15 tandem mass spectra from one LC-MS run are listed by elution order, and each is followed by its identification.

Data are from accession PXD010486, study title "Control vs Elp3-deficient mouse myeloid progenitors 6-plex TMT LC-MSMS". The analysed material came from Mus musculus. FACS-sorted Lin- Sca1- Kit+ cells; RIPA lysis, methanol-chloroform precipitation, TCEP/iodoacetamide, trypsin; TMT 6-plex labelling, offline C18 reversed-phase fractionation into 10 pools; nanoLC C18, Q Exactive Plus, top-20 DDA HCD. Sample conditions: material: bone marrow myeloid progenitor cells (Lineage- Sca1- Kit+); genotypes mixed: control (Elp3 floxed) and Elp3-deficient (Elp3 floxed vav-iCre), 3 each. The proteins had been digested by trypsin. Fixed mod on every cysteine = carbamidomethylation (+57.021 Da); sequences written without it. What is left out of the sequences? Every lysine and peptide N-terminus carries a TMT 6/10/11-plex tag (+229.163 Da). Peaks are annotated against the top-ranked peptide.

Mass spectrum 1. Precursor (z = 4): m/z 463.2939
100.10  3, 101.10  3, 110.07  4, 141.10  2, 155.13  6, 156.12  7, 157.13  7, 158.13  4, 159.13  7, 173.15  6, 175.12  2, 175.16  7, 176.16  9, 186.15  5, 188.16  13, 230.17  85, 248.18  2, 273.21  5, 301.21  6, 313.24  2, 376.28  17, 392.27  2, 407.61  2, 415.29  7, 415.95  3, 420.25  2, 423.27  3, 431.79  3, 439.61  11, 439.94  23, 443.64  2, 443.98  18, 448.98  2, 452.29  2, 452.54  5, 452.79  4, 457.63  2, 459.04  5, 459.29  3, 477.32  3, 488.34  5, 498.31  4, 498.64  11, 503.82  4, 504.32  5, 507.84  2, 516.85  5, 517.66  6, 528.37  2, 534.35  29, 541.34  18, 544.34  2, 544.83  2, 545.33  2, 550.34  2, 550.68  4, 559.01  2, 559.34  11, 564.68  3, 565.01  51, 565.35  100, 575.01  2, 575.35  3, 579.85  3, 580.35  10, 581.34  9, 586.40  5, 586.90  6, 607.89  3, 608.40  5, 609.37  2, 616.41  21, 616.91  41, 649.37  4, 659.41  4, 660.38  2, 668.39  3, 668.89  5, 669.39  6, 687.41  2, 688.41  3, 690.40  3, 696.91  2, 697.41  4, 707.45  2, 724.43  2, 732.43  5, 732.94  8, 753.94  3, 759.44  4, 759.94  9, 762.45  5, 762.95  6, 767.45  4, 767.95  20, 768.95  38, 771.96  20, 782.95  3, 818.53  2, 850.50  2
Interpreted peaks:
mz,ion
230.17,tag ion
273.21,a1
301.21,b1
376.28,y1
439.61,b6^3+
459.04,precursor-NH3^4+
459.29,precursor-NH3^4+ M+1
477.32,y2
498.31,y7^3+
503.82,y5^2+
534.35,y3
559.34,y6-H2O^2+
649.37,y4
Sequence: AGKEKDGTK (90%)
Molecular formula: C70[13C]16H148N16[15N]4O23
Intensity explained: 22%
Bonds covered: 7 of 8
Species: Mus musculus
Precursor neutral mass: 1849.146 Da
Order taken from the database: K3-E4

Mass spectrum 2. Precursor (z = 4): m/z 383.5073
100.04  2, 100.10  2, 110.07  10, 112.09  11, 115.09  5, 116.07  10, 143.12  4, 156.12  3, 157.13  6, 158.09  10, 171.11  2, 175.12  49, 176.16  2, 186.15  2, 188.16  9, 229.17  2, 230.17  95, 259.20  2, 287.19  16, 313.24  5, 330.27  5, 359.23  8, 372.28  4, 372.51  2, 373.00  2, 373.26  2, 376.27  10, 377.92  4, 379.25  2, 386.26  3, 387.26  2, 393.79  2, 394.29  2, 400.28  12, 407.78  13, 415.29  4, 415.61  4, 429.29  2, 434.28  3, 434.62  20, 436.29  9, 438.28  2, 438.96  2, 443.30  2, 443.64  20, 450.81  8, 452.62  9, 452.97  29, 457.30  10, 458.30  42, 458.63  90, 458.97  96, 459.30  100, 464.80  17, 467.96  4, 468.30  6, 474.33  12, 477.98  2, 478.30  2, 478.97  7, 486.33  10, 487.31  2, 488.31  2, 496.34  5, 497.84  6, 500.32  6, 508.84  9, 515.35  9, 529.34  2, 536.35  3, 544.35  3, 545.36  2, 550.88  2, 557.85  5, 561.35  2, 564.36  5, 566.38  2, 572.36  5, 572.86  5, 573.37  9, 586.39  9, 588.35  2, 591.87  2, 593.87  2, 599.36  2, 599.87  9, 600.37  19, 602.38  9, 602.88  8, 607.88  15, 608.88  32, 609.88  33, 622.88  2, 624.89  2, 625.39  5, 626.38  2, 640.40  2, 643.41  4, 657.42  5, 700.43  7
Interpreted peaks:
mz,ion
112.09,R-NH3 immonium
158.09,y1-NH3
175.12,y1
230.17,tag ion
259.20,a1
287.19,b1
359.23,y5^2+
372.28,a2
377.92,y7^3+
379.25,precursor-NH3^4+
400.28,b2
407.78,b4^2+
415.61,y8^3+
436.29,b5^2+
452.97,b8^3+
457.30,b3
464.80,b6^2+
486.33,internal-GAK
500.32,b7^2+
515.35,y2-NH3
557.85,y7-NH3^2+
566.38,y7^2+
586.39,y3-NH3
643.41,y4-NH3
700.43,y5-NH3
Sequence: GLGKGGAKR (99%)
Molecular formula: C59[13C]12H126N17[15N]3O16
Intensity explained: 32%
Bonds covered: 8 of 8
Species: Mus musculus
Precursor neutral mass: 1530.000 Da
Order taken from the database: none

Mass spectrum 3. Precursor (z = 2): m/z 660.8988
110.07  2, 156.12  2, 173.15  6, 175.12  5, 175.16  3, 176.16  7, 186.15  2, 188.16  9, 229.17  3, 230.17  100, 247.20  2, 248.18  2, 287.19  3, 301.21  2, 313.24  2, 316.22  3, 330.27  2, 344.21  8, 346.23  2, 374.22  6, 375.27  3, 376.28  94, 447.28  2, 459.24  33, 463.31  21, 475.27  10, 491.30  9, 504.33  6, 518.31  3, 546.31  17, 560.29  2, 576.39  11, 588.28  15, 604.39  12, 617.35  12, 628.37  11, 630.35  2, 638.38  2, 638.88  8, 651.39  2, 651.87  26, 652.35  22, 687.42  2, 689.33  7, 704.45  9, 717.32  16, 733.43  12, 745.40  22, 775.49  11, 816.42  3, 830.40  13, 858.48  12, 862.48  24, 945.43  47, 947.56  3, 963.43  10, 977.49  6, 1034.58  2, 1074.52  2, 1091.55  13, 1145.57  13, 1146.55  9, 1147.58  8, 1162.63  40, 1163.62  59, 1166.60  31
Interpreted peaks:
mz,ion
230.17,tag ion
287.19,b1
344.21,y4-NH3^2+
346.23,a2
374.22,b2
376.28,y1
447.28,a3
463.31,y2
475.27,b3
518.31,a4
546.31,b4
576.39,y3
617.35,b5
687.42,y4-NH3
704.45,y4
745.40,b6
775.49,y5
858.48,b7
947.56,y7
Sequence: GSTAAQLSK (99%)
Molecular formula: C51[13C]8H103N13[15N]2O18
Intensity explained: 40%
Bonds covered: 8 of 8
Precursor neutral mass: 1319.783 Da
Order taken from the database: none

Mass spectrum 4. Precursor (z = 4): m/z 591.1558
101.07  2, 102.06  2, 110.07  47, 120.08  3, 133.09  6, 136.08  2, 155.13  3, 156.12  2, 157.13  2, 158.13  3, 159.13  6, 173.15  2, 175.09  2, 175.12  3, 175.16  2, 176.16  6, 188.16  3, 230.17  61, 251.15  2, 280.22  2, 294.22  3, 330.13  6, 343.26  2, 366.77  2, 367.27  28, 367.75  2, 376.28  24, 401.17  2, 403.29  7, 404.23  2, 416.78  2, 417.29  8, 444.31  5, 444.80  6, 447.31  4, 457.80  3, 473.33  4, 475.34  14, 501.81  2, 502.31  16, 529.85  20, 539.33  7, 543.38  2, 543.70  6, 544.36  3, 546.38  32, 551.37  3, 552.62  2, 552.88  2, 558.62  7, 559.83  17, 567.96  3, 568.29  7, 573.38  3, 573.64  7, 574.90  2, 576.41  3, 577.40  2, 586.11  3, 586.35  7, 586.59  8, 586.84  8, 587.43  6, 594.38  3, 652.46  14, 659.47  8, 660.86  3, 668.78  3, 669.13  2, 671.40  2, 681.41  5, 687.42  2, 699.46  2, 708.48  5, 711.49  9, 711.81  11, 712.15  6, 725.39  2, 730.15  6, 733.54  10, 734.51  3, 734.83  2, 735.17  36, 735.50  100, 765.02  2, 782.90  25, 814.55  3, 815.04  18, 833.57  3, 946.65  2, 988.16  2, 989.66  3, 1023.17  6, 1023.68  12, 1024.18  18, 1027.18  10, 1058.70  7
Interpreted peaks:
mz,ion
120.08,F immonium
230.17,tag ion
294.22,b1^2+
367.27,y2^2+
367.75,b2^2+
376.28,y1
417.29,b3^2+
529.85,y5^2+
543.38,y8^3+
543.70,b8^3+
587.43,b1
652.46,b5^2+
708.48,y6^2+
733.54,y2
734.51,b2
765.02,y7^2+
814.55,y8^2+
815.04,b8^2+
833.57,b3
946.65,b4
1058.70,y5
Sequence: KFVIKPIDKK (99%)
Molecular formula: C99[13C]20H202N19[15N]5O23
Intensity explained: 28%
Bonds covered: 7 of 9
Precursor neutral mass: 2360.594 Da
Order taken from the database: P6-D8

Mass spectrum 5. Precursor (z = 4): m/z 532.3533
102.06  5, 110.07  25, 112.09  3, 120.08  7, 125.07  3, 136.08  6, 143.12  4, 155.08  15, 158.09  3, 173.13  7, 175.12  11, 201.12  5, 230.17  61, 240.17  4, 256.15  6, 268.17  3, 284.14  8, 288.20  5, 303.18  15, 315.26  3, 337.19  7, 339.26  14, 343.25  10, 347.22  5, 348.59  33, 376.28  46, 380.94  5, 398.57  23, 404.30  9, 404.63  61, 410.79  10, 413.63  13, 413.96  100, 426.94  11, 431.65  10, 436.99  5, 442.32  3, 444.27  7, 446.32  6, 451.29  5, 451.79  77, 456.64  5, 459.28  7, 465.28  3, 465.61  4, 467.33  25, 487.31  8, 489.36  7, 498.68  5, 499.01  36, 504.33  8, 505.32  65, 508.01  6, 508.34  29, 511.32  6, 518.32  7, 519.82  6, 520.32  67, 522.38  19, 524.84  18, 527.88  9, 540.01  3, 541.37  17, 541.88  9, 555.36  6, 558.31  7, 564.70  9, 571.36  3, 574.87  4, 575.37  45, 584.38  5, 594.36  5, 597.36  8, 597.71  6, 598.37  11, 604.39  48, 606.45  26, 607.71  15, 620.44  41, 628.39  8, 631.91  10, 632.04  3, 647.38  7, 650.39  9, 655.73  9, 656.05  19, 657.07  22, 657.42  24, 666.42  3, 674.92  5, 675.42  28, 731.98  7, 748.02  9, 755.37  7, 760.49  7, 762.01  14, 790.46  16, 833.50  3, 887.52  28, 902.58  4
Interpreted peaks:
mz,ion
102.06,E immonium
230.17,tag ion
348.59,b3^3+
376.28,y1
380.94,b4^3+
413.96,b5^3+
444.27,y5^2+
446.32,b6^3+
487.31,y2-H2O
505.32,y2
508.34,b7^3+
522.38,b3^2+
541.37,b8^3+
584.38,b9^3+
604.39,y3
620.44,b5^2+
762.01,b7^2+
790.46,y4
887.52,y5
Sequence: KVKPVPWVEK (99%)
Molecular formula: C91[13C]16H176N18[15N]4O21
Intensity explained: 37%
Bonds covered: 7 of 9
Species: Mus musculus
Precursor neutral mass: 2125.384 Da
Order taken from the database: K1-K3

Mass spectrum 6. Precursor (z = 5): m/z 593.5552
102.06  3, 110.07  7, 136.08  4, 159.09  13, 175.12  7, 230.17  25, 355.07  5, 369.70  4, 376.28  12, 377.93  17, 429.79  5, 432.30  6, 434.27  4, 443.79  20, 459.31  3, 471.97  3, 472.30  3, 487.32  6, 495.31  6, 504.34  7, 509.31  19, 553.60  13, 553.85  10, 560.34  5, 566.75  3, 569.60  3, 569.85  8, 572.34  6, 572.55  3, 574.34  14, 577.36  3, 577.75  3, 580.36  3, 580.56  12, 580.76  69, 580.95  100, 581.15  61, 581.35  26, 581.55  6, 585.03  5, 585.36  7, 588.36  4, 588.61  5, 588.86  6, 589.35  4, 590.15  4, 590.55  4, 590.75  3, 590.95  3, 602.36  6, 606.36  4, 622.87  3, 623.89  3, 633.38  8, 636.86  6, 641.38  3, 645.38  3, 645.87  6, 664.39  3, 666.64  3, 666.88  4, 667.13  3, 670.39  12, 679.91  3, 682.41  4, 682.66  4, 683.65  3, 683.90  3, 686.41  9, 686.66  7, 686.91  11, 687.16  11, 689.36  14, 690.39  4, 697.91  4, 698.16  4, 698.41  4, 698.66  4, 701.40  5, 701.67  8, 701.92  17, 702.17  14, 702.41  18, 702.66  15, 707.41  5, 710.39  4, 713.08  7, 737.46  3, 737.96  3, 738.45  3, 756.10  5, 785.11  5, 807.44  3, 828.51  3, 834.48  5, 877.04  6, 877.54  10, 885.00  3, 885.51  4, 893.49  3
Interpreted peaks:
mz,ion
102.06,E immonium
175.12,y1
230.17,tag ion
377.93,y5^3+
459.31,a3
487.32,b3
574.34,b4
580.76,precursor-CH4SO^5+
580.95,precursor-CH4SO^5+ M+1
581.15,precursor-CH4SO^5+ M+2
581.35,precursor-CH4SO^5+ M+3
590.15,precursor-NH3^5+
606.36,y11^3+
622.87,b8^2+
689.36,b5
737.46,y8^2+
737.96,y8^2+ M+1
Sequence: GLSSDTKPM[Oxidation]VNLDKLKER (90%)
Molecular formula: C118[13C]16H231N29[15N]4O38S
Intensity explained: 41%
Bonds covered: 8 of 17
Species: Mus musculus
Precursor neutral mass: 2962.740 Da
Order taken from the database: G1-S3, T6-K7, M9-V10, N11-D13, K14-E17

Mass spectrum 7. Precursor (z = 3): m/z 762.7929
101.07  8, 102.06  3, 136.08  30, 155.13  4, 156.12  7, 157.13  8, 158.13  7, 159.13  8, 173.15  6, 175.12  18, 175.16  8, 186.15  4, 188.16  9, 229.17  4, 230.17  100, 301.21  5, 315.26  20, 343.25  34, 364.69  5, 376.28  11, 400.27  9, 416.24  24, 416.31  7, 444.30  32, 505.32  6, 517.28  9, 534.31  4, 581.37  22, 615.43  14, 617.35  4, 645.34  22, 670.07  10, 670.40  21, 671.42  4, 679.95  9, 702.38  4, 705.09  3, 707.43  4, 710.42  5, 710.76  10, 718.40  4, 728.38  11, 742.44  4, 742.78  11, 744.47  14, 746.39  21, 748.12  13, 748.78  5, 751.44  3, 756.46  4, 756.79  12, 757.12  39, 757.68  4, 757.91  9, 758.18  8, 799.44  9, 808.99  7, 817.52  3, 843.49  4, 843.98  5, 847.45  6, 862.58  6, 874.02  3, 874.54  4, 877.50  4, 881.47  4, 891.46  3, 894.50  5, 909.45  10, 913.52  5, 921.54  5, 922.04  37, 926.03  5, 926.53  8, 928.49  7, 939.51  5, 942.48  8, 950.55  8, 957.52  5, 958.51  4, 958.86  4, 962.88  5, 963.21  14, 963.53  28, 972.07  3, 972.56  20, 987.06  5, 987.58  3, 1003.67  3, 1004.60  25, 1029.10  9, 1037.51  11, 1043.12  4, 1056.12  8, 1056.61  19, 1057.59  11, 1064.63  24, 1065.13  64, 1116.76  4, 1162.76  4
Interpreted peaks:
mz,ion
102.06,E immonium
175.12,y1
230.17,tag ion
315.26,a1
343.25,b1
416.31,a2
444.30,b2
615.43,y6^2+
670.40,b4
679.95,y7^2+
744.47,y8^2+
756.79,precursor-H2O^3+
757.12,precursor-NH3^3+
799.44,b5
808.99,y9^2+
913.52,y11-NH3^2+
922.04,y11^2+
928.49,b6
972.56,y12^2+
1003.67,y4
1116.76,y5
Sequence: LTPEEEEILNKKR (99%)
Molecular formula: C93[13C]12H179N22[15N]3O30
Intensity explained: 37%
Bonds covered: 9 of 12
Species: Mus musculus
Precursor neutral mass: 2285.357 Da
Order taken from the database: P3-E4, N10-K12
Probable co-eluting peptide: ADTQTYQPYNKDWIKEK [z=4] - y1 376.28, b2 416.24, y2 505.32, b3 517.28, b4 645.34, b5 746.39, b6 909.45, b7 1037.51

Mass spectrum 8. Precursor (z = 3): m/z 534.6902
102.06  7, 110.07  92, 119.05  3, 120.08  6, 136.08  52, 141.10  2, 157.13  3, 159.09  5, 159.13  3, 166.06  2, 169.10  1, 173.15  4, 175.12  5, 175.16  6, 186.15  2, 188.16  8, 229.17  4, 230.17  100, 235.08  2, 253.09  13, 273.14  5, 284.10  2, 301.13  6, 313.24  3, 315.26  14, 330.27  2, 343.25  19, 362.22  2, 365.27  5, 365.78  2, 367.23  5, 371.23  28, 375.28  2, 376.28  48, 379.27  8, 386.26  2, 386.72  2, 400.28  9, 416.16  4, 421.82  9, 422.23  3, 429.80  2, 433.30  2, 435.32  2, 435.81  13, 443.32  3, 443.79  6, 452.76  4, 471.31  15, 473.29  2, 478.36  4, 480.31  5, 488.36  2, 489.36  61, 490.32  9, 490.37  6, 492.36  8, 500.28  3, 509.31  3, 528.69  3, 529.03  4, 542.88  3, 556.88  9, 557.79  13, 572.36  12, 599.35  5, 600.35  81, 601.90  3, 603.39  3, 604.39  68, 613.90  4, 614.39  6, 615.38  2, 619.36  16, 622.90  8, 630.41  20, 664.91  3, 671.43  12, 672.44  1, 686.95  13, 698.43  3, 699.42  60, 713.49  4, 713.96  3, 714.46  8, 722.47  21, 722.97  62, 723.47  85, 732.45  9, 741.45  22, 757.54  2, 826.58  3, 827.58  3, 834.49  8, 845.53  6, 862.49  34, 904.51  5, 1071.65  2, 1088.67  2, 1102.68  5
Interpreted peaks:
mz,ion
102.06,E immonium
230.17,tag ion
315.26,a1
343.25,b1
376.28,y1
379.27,b3^2+
400.28,b2
435.81,b4^2+
473.29,y2-NH3
490.32,y2
492.36,b5^2+
528.69,precursor-H2O^3+
556.88,b6^2+
601.90,y6^2+
613.90,b7^2+
619.36,y3
630.41,y7^2+
732.45,y4
757.54,b3
845.53,y5
Sequence: IGKLIENK (99%)
Molecular formula: C65[13C]12H135N14[15N]3O18
Intensity explained: 24%
Bonds covered: 7 of 7
Species: Mus musculus
Precursor neutral mass: 1601.049 Da
Order taken from the database: none

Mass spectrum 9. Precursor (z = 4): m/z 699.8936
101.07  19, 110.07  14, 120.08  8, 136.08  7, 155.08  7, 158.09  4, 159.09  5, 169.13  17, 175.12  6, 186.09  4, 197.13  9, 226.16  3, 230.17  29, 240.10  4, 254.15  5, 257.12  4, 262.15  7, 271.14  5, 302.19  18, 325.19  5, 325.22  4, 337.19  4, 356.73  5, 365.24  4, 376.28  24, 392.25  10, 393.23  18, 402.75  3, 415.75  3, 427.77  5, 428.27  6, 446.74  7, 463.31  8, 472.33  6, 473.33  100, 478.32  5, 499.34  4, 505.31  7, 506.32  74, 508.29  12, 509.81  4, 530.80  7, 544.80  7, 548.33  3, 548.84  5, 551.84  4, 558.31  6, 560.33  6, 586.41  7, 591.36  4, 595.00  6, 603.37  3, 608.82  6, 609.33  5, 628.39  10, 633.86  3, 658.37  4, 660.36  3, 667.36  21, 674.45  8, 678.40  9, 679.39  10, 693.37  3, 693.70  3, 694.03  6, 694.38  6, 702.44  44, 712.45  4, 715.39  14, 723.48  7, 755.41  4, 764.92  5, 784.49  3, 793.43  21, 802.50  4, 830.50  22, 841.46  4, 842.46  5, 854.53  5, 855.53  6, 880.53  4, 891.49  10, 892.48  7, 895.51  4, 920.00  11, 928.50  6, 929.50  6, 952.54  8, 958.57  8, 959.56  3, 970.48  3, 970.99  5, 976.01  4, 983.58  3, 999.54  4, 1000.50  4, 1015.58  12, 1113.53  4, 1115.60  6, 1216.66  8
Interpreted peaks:
mz,ion
101.07,Q immonium
110.07,H immonium
136.08,Y immonium
155.08,internal-GP
158.09,internal-QG-CO
169.13,internal-PV-CO
186.09,internal-QG
197.13,internal-PV
230.17,tag ion
254.15,internal-GPV
257.12,internal-QQ
271.14,internal-GVN
325.19,internal-PVQ
365.24,a1
376.28,y1
393.23,b1
473.33,y2
478.32,a2
506.32,b2
558.31,y8^2+
586.41,y3
603.37,b3
658.37,y10^2+
702.44,b4
715.39,y11^2+
723.48,y4
764.92,y12^2+
793.43,y13^2+
802.50,a5
830.50,b5
891.49,y15^2+
895.51,y6
920.00,y16^2+
952.54,y7
958.57,b6
1015.58,b7
1115.60,y8
1216.66,y9
Sequence: YIPVQQGPVGVNVTYGGDHIPK (99%)
Molecular formula: C123[13C]8H204N30[15N]2O35
Intensity explained: 61%
Bonds covered: 19 of 21
Species: Mus musculus
Precursor neutral mass: 2795.545 Da
Order taken from the database: P8-V9, G17-D18
Probable co-eluting peptide: AVVVNAAQLASYSQSK [z=3] - y2 463.31, b3 499.34, y3 591.36, y4 678.40, y5 841.46, b7 854.53, y6 928.50, y7 999.54

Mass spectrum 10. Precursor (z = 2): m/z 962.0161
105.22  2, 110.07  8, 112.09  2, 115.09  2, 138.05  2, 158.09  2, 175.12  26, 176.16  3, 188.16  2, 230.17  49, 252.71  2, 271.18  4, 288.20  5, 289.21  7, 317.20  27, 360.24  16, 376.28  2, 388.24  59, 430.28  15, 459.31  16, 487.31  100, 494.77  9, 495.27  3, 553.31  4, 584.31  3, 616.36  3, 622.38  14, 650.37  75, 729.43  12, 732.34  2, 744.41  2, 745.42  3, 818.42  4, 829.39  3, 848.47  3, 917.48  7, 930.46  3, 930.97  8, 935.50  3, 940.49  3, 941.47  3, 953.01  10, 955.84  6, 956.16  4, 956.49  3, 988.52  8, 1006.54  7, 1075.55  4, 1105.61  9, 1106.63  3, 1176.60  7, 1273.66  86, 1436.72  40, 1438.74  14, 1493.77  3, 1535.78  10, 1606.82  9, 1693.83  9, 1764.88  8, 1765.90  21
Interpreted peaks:
mz,ion
112.09,R-NH3 immonium
158.09,y1-NH3
175.12,y1
230.17,tag ion
271.18,y2-NH3
288.20,y2
289.21,a1
317.20,b1
360.24,a2
388.24,b2
430.28,y4
459.31,a3
487.31,b3
494.77,y9^2+
622.38,a4
650.37,b4
818.42,y7
848.47,b6
917.48,y8
935.50,b7
953.01,precursor-H2O^2+
988.52,y9
1006.54,b8
1075.55,y10
1105.61,b9
1176.60,y11
1273.66,y12
1436.72,y13
1493.77,b12
1535.78,y14
1606.82,y15
Sequence: SAVYPTSAVQMEAALR (99%)
Molecular formula: C81[13C]4H140N21[15N]O26S
Intensity explained: 82%
Bonds covered: 12 of 15
Species: Mus musculus
Precursor neutral mass: 1922.018 Da
Order taken from the database: Q10-E12

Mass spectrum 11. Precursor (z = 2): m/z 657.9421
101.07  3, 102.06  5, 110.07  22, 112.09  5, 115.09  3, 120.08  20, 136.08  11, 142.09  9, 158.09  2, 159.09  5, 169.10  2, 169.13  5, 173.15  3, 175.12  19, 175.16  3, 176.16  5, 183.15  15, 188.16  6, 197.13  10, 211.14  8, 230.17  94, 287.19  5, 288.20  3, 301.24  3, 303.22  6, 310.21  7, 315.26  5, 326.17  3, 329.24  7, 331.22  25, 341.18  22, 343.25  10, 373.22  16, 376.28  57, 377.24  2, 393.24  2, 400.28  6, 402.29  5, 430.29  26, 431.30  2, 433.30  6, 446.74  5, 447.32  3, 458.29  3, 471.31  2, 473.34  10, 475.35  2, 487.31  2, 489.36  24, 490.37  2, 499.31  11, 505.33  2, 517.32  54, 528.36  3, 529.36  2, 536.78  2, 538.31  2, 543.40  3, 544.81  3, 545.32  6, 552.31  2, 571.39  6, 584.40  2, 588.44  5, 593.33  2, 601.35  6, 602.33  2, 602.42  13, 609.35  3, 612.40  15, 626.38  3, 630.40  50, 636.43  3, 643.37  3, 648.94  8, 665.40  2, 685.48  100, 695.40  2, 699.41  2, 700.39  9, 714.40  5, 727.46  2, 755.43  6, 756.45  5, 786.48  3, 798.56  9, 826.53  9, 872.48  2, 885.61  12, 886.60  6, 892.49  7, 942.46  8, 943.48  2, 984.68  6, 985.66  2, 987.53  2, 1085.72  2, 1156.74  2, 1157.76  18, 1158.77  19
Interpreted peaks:
mz,ion
169.13,internal-PV-CO
183.15,internal-IP-CO
197.13,internal-PV
211.14,internal-IP
230.17,tag ion
303.22,a1
310.21,internal-IPV
331.22,b1
376.28,y1
402.29,a2
430.29,b2
489.36,y2
499.31,b3-H2O
517.32,b3
588.44,y3
612.40,b4-H2O
630.40,b4
648.94,precursor-H2O^2+
685.48,y4
727.46,b5
798.56,y5
826.53,b6
984.68,y7
Sequence: TVSIPVLK (99%)
Molecular formula: C56[13C]8H113N11[15N]2O15
Intensity explained: 56%
Bonds covered: 7 of 7
Species: Mus musculus
Precursor neutral mass: 1313.870 Da
Order taken from the database: none

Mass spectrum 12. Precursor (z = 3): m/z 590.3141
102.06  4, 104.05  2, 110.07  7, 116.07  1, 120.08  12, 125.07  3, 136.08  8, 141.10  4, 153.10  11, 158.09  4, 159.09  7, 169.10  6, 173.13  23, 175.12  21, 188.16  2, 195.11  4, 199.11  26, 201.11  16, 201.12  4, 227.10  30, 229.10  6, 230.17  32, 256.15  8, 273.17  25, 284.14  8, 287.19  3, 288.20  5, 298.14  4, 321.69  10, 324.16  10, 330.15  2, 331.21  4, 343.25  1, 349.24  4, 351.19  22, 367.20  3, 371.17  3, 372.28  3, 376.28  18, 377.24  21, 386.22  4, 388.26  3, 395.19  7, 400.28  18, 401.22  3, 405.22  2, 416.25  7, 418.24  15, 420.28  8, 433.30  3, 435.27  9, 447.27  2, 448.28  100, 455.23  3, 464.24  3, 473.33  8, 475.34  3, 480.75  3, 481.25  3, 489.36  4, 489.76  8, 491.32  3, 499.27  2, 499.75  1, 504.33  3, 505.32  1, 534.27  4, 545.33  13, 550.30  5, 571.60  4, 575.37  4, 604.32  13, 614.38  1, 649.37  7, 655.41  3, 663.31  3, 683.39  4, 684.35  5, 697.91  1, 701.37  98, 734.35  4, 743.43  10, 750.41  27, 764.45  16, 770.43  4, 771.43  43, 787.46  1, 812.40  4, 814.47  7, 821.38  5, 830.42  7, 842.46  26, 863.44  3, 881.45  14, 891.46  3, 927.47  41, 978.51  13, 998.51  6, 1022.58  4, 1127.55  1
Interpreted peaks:
mz,ion
102.06,E immonium
120.08,F immonium
141.10,internal-AP-CO
158.09,y1-NH3
159.09,W immonium
169.10,internal-AP
175.12,y1
195.11,internal-PP
199.11,internal-PE-CO
227.10,internal-PE
230.17,tag ion
256.15,internal-PW-CO
284.14,internal-PW
298.14,internal-PEA
324.16,internal-PPE
331.21,y3
349.24,a1
351.19,y6^2+
371.17,internal-PWS
377.24,b1
395.19,internal-APPE
418.24,y4
420.28,a2
448.28,b2
455.23,y8-H2O^2+
464.24,y8^2+
499.75,y9^2+
545.33,b3
604.32,y5
684.35,y6-NH3
701.37,y6
743.43,a5
771.43,b5
812.40,y7-H2O
814.47,a6
830.42,y7
842.46,b6
927.47,y8
998.51,y9
1127.55,y10
Sequence: FAPPEAPEPWSGVR (99%)
Molecular formula: C80[13C]4H122N19[15N]O22
Intensity explained: 63%
Bonds covered: 12 of 13
Precursor neutral mass: 1767.920 Da
Order taken from the database: G12-V13

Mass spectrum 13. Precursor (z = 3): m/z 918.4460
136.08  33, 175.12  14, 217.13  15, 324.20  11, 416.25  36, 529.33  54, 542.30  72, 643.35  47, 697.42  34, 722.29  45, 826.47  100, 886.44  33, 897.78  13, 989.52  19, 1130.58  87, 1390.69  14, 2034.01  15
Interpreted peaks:
mz,ion
136.08,Y immonium
175.12,y1
416.25,b1
529.33,b2
542.30,y5
643.35,y6
697.42,b4
826.47,b5
886.44,y8
989.52,b6
1130.58,y10
Sequence: WLPAEYEDGVSM[Oxidation]PFGWTPGVNR (90%)
Molecular formula: C124[13C]4H182N29[15N]O36S
Intensity explained: 82%
Bonds covered: 10 of 21
Species: Mus musculus
Precursor neutral mass: 2752.316 Da
Order taken from the database: P3-A4, E7-M12, P13-F14, G15-W16, P18-N21

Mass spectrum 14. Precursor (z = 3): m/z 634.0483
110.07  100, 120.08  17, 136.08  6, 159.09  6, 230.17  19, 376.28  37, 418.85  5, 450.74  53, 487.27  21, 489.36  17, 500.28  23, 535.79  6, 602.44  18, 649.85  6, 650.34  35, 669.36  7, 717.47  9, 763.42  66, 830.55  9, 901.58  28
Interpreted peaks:
mz,ion
110.07,H immonium
136.08,Y immonium
230.17,tag ion
376.28,y1
450.74,b6^2+
487.27,b3
489.36,y2
500.28,b7^2+
535.79,b8^2+
602.44,y3
649.85,b10^2+
650.34,b4
717.47,y4
763.42,b5
830.55,y5
901.58,y6
Sequence: AADYLHVALDLLK (99%)
Molecular formula: C83[13C]8H148N18[15N]2O23
Intensity explained: 93%
Bonds covered: 10 of 12
Species: Mus musculus
Precursor neutral mass: 1899.123 Da
Order taken from the database: A1-D3

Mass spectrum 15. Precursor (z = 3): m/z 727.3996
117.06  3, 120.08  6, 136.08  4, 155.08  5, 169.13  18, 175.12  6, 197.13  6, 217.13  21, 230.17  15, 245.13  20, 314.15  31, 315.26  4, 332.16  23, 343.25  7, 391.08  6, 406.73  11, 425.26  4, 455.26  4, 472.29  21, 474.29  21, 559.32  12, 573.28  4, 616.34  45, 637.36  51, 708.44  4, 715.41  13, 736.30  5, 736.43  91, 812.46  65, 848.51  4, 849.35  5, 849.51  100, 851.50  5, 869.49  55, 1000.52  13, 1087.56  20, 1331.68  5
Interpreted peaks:
mz,ion
120.08,F immonium
136.08,Y immonium
155.08,internal-GP
169.13,internal-PV-CO
175.12,y1
197.13,internal-PV
230.17,tag ion
245.13,y2-NH3
314.15,internal-PFS-H2O
315.26,a1
332.16,internal-PFS
343.25,b1
406.73,y8^2+
455.26,y4-NH3
472.29,y4
474.29,b2
559.32,y5
616.34,y6
637.36,b3
708.44,a4
715.41,y7
736.43,b4
812.46,y8
849.51,b5
869.49,y9
1000.52,y10
1087.56,y11
1331.68,y13
Sequence: IMYVLPFSMGPVGSPLSR (99%)
Molecular formula: C98[13C]4H163N22[15N]O25S2
Intensity explained: 92%
Bonds covered: 14 of 17
Species: Mus musculus
Precursor neutral mass: 2179.177 Da
Order taken from the database: P6-F7, P15-S17